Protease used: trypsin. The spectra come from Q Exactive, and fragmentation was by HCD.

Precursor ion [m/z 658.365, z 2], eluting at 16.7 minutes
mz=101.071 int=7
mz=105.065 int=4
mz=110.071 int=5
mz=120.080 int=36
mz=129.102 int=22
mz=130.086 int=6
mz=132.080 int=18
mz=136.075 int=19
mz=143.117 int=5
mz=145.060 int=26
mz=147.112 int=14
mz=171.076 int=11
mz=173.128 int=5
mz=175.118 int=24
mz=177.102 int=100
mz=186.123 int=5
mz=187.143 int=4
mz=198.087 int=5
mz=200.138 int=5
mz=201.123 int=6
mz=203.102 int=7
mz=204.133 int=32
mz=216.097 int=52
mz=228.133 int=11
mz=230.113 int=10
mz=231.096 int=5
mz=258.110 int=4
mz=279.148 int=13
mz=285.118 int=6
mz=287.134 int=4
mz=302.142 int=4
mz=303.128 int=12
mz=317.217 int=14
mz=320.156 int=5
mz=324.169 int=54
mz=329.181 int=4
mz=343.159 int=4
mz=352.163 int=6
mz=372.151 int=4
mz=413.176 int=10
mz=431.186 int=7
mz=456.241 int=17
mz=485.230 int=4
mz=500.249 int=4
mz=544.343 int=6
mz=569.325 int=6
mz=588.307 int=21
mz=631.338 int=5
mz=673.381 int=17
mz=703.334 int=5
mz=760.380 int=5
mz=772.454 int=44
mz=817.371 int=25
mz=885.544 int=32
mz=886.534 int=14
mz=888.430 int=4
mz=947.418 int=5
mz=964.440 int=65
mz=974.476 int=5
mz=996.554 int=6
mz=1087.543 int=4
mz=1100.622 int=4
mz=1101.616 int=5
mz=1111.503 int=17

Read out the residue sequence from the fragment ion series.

Charge 2+ and m/z 658.365 put the neutral mass of the precursor at 1314.715 Da.

The y-ion series, read from the C-terminus, with a start of 19.018 (water plus a proton):
y1 147.112: +128.094 = K
y2 204.133: +57.021 = G
y3 317.217: +113.084 = L/I
y5 544.343: +227.126 = perhaps A + R, or L/I + N, or Q + V (order unknown)
y6 673.381: +129.038 = E
y7 772.454: +99.073 = V
y8 885.544: +113.090 = L/I
y10 1100.622: +215.078 = perhaps N + T, or Q + S (order unknown)
Subtract the last y ion from the whole peptide (MH+): 215.10 = perhaps N + T, or Q + S (order unknown)

b ladder from the N-terminus, baseline proton = 1.007:
b2 145.060: +144.053 = perhaps G + S (order unknown)
b3 216.097: +71.037 = A
b4 303.128: +87.031 = S
b5 431.186: +128.058 = Q

Partial sequence: [144.053]ASQLVE[227.126]LGK. Mass does not tell L from I, so L stands for either.

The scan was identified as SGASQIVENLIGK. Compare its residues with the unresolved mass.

The gap of 144.053 is SG, calculated 144.053.
The gap of 227.126 is NL, calculated 227.127.
Its calculated mass is 1314.714 Da, and the precursor gives 1314.715.

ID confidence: high
Fragment matches:
mz,ion
216.097,b3
772.454,y7
204.133,y2
885.544,y8
145.060,b2
129.102,y1-H2O
456.241,IVEN internal
673.381,y6
317.217,y3
147.112,y1
303.128,b4
413.176,b5-H2O
101.071,immonium Q
431.186,b5
130.086,y1-NH3
285.118,b4-H2O
544.343,y5
198.087,b3-H2O
1101.616,y10+i
186.123,y2-H2O
287.134,ASQ internal
1100.622,y10
343.159,VEN internal
329.181,SQI internal